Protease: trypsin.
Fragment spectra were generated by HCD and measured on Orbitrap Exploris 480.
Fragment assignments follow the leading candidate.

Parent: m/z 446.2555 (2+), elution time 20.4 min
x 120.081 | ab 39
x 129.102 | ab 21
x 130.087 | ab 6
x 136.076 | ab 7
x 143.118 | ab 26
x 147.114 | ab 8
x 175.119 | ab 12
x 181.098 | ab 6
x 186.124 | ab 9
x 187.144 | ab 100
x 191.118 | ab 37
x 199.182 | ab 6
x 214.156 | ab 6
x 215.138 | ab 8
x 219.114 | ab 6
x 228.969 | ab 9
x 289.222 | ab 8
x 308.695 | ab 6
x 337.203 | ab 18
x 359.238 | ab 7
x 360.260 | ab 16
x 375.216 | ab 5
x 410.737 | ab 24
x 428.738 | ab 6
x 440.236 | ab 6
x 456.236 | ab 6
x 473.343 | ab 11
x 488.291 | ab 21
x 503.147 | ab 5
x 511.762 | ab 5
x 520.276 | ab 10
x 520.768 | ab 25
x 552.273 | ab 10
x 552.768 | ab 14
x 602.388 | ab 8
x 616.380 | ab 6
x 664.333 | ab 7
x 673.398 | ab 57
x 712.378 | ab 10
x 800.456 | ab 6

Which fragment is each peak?
y1+ = 175.12, y3+ = 359.24, y4+ = 488.29, y5+ = 616.38, y5++ = 308.70, y6+ = 673.40, y6++ = 337.20, y7++ = 410.74, b2+ = 219.11, a2+ = 191.12, imm. F = 120.08

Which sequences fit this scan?
AFGKEALR
Match probability: 99%

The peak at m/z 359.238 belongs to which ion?
The identity of the m/z 359.238 peak is y3+: the last 3 residues (ALR), charge 1+.

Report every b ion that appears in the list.
b2.